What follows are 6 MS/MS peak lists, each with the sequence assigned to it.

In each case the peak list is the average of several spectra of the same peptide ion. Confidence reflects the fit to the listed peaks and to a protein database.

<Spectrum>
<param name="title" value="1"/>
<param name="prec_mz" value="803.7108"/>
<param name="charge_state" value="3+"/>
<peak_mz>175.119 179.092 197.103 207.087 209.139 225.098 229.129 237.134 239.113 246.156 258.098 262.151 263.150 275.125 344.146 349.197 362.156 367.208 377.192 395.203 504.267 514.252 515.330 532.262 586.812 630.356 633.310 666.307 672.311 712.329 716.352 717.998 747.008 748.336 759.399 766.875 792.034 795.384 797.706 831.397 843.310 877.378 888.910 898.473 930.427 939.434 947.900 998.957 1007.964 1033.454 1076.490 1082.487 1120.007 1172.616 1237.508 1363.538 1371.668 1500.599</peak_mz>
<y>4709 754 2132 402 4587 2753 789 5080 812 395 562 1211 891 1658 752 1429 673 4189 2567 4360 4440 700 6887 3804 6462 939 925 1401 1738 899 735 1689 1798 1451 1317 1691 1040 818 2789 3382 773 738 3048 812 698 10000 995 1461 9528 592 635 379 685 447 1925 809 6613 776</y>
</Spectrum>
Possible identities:
  GISHHTDETGSDAWREDGLVAR	almost certain, 99%
Explained intensity: 76%
From protein: Delta-aminolevulinic acid dehydratase (hemB, P0ACB2)
Fragment matches: y1 = 175.119, y2 = 246.156, y5 = 515.330, y6 = 630.356, y7 = 759.399, y10 = 1172.616, y10++ = 586.812, y13++ = 716.352, y14++ = 766.875, y15++ = 831.397, y16++ = 888.910, y17++ = 939.434, y18++ = 1007.964, y19++ = 1076.490, y19+++ = 717.998, y20++ = 1120.007, y20+++ = 747.008, b4 = 395.203, b5 = 532.262, b6 = 633.310, b7 = 748.336, b8 = 877.378, b12 = 1237.508, b17++ = 947.900, b20++ = 1082.487, y2-NH3 = 229.129, y8-NH3 = 898.473, y17-H2O++ = 930.427, y18-H2O++ = 998.957, b4-H2O = 377.192, b5-H2O = 514.252, a4 = 367.208, a5 = 504.267, prec-H2O+++ = 797.706, SH-CO internal = 197.103, SH-H2O internal = 207.087, SH internal = 225.098, HT internal = 239.113, HH internal = 275.125, SHH-H2O internal = 344.146, SHH internal = 362.156

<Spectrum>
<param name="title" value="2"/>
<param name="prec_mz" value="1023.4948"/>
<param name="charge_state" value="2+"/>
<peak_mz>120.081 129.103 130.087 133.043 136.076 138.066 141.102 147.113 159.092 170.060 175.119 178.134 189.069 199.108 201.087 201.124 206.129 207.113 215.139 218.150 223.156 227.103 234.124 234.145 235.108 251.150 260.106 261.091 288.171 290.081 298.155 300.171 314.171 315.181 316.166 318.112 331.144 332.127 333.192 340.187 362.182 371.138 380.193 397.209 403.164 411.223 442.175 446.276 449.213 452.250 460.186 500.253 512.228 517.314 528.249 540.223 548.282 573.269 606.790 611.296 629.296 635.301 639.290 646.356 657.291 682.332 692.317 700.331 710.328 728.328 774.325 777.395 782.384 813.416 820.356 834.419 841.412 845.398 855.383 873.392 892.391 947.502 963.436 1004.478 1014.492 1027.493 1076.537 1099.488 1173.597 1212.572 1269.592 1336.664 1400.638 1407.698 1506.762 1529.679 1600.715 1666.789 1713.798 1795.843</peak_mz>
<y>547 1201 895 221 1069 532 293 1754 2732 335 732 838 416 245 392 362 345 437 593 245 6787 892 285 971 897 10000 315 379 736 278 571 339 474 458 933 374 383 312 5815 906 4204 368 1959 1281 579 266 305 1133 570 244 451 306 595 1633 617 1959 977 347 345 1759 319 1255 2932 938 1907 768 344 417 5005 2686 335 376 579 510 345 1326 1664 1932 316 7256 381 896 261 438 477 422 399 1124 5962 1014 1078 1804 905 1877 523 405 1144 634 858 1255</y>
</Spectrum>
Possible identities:
  HLEC[Carbamidomethyl]VAYPELGMEAIWK	almost certain, 99%
Explained intensity: 84%
From protein: Fumarate hydratase class I, anaerobic (fumB, P14407)
Fragment matches: y1 = 147.113, y2 = 333.192, y3 = 446.276, y4 = 517.314, y5 = 646.356, y6 = 777.395, y7 = 834.419, y8 = 947.502, y9 = 1076.537, y10 = 1173.597, y11 = 1336.664, y12 = 1407.698, y13 = 1506.762, y14 = 1666.789, y15 = 1795.843, b2 = 251.150, b3 = 380.193, b4 = 540.223, b5 = 639.290, b6 = 710.328, b7 = 873.392, b9 = 1099.488, b10 = 1212.572, b10++ = 606.790, b11 = 1269.592, b11++ = 635.301, b12 = 1400.638, b13 = 1529.679, b14 = 1600.715, b15 = 1713.798, y1-H2O = 129.103, y1-NH3 = 130.087, y2-H2O = 315.181, y2-NH3 = 316.166, b3-H2O = 362.182, b6-H2O = 692.317, b7-H2O = 855.383, a2 = 223.156, a4 = 512.228, a5 = 611.296, a6 = 682.332, a7 = 845.398, prec-H2O++ = 1014.492, GM internal = 189.069, PE-CO internal = 199.108, EA internal = 201.087, AY-CO internal = 207.113, PE internal = 227.103, AY internal = 235.108, C[Carbamidomethyl]V internal = 260.106, ME internal = 261.091, EC[Carbamidomethyl] internal = 290.081, IW internal = 300.171, EAI internal = 314.171, GME internal = 318.112, C[Carbamidomethyl]VA internal = 331.144, MEA internal = 332.127, PEL internal = 340.187, PELG internal = 397.209, LEC[Carbamidomethyl] internal = 403.164, EC[Carbamidomethyl]VA internal = 460.186, EAIW internal = 500.253, PELGM internal = 528.249, PELGME internal = 657.291, immonium C(cam) = 133.043, immonium Y = 136.076, immonium W = 159.092

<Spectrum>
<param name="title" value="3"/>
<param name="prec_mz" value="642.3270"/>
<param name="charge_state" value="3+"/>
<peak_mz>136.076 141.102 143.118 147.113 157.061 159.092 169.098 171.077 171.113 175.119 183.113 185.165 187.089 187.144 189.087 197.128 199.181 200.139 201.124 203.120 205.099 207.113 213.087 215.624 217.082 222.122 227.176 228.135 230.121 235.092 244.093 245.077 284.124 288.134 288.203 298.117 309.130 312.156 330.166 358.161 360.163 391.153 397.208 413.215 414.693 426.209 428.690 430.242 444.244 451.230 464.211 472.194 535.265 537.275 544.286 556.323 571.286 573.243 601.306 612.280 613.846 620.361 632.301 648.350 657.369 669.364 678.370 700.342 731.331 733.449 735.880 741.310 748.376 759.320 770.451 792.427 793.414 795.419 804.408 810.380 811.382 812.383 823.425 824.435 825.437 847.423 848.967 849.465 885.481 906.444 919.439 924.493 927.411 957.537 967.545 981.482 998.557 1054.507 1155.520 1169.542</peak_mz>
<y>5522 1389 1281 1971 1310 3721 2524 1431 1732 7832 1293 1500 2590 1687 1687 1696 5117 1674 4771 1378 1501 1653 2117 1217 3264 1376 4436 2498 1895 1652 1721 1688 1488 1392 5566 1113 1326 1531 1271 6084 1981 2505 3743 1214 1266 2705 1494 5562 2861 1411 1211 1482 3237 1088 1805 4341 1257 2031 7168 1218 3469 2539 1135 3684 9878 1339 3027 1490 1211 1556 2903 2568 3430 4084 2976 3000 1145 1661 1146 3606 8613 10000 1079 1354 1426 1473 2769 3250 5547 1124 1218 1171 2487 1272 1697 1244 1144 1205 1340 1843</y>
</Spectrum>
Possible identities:
  GNHYTWPAIDITLPGNR	almost certain, 99%
Explained intensity: 28%
From protein: Uncharacterized protein YbaP (ybaP, P77301)
Fragment matches: y1 = 175.119, y4++ = 222.122, y5 = 556.323, y6 = 657.369, y7 = 770.451, y8 = 885.481, y9 = 998.557, b3 = 309.130, b4 = 472.194, b5 = 573.243, b6 = 759.320, b7++ = 428.690, b8 = 927.411, b8++ = 464.211, b10 = 1155.520, y4-NH3 = 426.209, b6-H2O = 741.310, a6 = 731.331, DIT-H2O internal = 312.156, DIT internal = 330.166, PAID internal = 397.208, immonium Y = 136.076, immonium W = 159.092

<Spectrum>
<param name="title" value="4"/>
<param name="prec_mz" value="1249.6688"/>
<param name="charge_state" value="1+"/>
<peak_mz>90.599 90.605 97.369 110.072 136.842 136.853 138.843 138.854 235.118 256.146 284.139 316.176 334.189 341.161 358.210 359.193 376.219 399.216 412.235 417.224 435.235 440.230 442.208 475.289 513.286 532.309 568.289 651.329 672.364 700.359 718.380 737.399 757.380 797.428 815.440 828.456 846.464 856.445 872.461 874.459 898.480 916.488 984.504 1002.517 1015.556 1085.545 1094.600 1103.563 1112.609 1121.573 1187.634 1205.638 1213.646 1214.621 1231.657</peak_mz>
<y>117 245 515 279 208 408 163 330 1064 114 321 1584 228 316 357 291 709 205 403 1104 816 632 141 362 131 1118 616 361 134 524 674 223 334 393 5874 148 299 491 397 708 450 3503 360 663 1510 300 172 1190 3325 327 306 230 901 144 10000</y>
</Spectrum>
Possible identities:
  HPVTPWGVQTK	almost certain, 99%
Explained intensity: 80%
From protein: Large ribosomal subunit protein uL2 (rplB, P60422)
Fragment matches: y3 = 376.219, y4 = 475.289, y5 = 532.309, y7 = 815.440, y8 = 916.488, y9 = 1015.556, y10 = 1112.609, b2 = 235.118, b3 = 334.189, b4 = 435.235, b8 = 874.459, b9 = 1002.517, b10 = 1103.563, y3-H2O = 358.210, y7-H2O = 797.428, y8-H2O = 898.480, y10-H2O = 1094.600, b6-H2O = 700.359, b7-H2O = 757.380, b8-H2O = 856.445, b9-H2O = 984.504, b10-H2O = 1085.545, a8 = 846.464, prec-H2O = 1231.657, PW-CO internal = 256.146, PW internal = 284.139, PWG internal = 341.161, PWGV internal = 440.230, TPWG internal = 442.208, PWGVQ internal = 568.289, immonium H = 110.072

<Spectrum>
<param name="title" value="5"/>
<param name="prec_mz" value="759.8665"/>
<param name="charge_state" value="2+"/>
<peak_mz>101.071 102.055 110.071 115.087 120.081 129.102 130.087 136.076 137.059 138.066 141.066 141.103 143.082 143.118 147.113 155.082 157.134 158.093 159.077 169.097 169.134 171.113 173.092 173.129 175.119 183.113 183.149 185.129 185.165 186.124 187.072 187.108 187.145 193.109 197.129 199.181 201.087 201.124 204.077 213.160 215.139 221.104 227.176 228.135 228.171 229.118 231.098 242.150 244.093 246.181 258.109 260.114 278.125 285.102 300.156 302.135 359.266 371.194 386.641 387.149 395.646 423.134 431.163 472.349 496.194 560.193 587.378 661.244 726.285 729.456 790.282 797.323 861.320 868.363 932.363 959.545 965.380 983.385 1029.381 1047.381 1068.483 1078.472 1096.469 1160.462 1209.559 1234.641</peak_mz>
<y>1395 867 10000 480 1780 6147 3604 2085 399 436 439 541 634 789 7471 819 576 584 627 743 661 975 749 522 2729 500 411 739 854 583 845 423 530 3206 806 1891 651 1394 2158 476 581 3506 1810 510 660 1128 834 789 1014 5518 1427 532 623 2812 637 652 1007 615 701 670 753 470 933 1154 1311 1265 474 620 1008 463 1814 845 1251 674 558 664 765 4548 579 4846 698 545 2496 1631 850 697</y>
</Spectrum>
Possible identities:
  HM[Oxidation]GW[Dioxidation]TEAADLIVK	almost certain, 99%
Explained intensity: 75%
From protein: Isocitrate dehydrogenase [NADP] (icd, P08200)
Fragment matches: y1 = 147.113, y2 = 246.181, y3 = 359.266, y4 = 472.349, y5 = 587.378, y7 = 729.456, y9 = 959.545, y11 = 1234.641, b2 = 285.102, b4 = 560.193, b5 = 661.244, b6 = 790.282, b6++ = 395.646, b7 = 861.320, b7++ = 431.163, b8 = 932.363, b9 = 1047.381, b10 = 1160.462, y1-H2O = 129.102, y1-NH3 = 130.087, y2-H2O = 228.171, b2-CH4SO = 221.104, b3-CH4SO = 278.125, b4-CH4SO = 496.194, b6-CH4SO = 726.285, b6-H2O++ = 386.641, b7-CH4SO = 797.323, b8-CH4SO = 868.363, b9-CH4SO = 983.385, b9-H2O = 1029.381, b10-CH4SO = 1096.469, b11-CH4SO = 1209.559, AA-CO internal = 115.087, AA internal = 143.082, AD-CO internal = 159.077, EA-CO internal = 173.092, IV-CO internal = 185.165, AD internal = 187.072, LI-CO internal = 199.181, EA internal = 201.087, DL-CO internal = 201.124, IV internal = 213.160, LI internal = 227.176, DL internal = 229.118, TE internal = 231.098, AAD internal = 258.109, ADL internal = 300.156, TEA internal = 302.135, AADL internal = 371.194, EAAD internal = 387.149, M[Oxidation]GW[Dioxidation] internal = 423.134, immonium E = 102.055, immonium H = 110.071

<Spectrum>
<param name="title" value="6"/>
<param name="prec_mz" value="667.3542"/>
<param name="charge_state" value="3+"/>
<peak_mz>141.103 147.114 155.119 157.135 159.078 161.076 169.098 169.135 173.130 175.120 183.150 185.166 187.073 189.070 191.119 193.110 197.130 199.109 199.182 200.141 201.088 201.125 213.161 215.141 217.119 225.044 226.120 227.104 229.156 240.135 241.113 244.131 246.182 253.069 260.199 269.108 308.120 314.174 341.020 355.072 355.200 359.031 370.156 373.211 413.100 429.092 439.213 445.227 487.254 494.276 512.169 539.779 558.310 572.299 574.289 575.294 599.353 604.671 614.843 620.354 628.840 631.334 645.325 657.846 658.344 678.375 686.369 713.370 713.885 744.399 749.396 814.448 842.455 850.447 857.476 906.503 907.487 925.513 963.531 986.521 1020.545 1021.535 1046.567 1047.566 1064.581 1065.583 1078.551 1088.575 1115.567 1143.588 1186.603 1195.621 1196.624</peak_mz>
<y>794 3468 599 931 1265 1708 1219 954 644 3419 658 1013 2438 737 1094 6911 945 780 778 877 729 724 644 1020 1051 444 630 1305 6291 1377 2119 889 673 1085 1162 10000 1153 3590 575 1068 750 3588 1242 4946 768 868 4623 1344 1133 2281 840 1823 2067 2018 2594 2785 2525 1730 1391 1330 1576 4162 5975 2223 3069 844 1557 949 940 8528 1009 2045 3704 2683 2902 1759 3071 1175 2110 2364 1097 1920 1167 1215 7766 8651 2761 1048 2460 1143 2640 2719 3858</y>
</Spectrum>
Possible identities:
  GMKGAIQKAEEIVASNPEK	almost certain, 99%
Explained intensity: 33%
From protein: Cysteine synthase A (cysK, P0ABK5)
Fragment matches: y1 = 147.114, y3 = 373.211, y4 = 487.254, y4++ = 244.131, y5 = 574.289, y6 = 645.325, y7 = 744.399, y8 = 857.476, y9 = 986.521, y10 = 1115.567, y11 = 1186.603, y12++ = 657.846, y16++ = 842.455, y17++ = 906.503, y17+++ = 604.671, b2 = 189.070, b5 = 445.227, b6 = 558.310, b7 = 686.369, b11 = 1143.588, b11++ = 572.299, b12++ = 628.840, b13++ = 678.375, y3-H2O = 355.200, y13-NH3++ = 713.370, a2 = 161.076, y12++ 13C = 658.344

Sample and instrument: The sample was obtained from Escherichia coli. The fragmentation method was HCD.